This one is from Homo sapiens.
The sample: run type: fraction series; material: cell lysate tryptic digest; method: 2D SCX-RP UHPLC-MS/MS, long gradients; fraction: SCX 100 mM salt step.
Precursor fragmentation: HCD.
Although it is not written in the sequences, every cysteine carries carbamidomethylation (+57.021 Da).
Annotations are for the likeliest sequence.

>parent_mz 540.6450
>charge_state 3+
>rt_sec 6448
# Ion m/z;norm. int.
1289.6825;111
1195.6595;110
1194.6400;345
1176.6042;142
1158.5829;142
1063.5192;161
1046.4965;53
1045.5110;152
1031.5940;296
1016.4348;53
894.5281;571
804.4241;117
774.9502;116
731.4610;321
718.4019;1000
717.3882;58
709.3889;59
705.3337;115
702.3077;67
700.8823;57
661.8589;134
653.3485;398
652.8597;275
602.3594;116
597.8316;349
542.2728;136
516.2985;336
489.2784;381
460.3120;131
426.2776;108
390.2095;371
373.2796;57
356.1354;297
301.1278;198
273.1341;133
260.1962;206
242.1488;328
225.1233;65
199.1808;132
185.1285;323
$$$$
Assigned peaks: y2 260.1962; y3 373.2796; y4 460.3120; y7 731.4610; y8 894.5281; y9 1031.5940; y9++ 516.2985; y10 1194.6400; y10++ 597.8316; y11++ 661.8589; y12++ 718.4019; y13++ 774.9502; b2 185.1285; b4 426.2776; y11-H2O++ 652.8597; y11-NH3++ 653.3485; y12-H2O++ 709.3889; int(LQ) 242.1488; int(YH-CO) 273.1341; int(YH) 301.1278; int(LQYH) 542.2728
Sequence: ALLQYHYGTLSLLK
Confidence in the match: 0.99
PTMs: none | Molecular formula: C77H122N18O20 | Monoisotopic mass: 1618.9083 Da | Precursor error: +3.0 ppm | Matched intensity: 68% | Backbone bonds with an ion: 10 of 13 | Order not fixed by the main ion series: G8-L10, L13-K14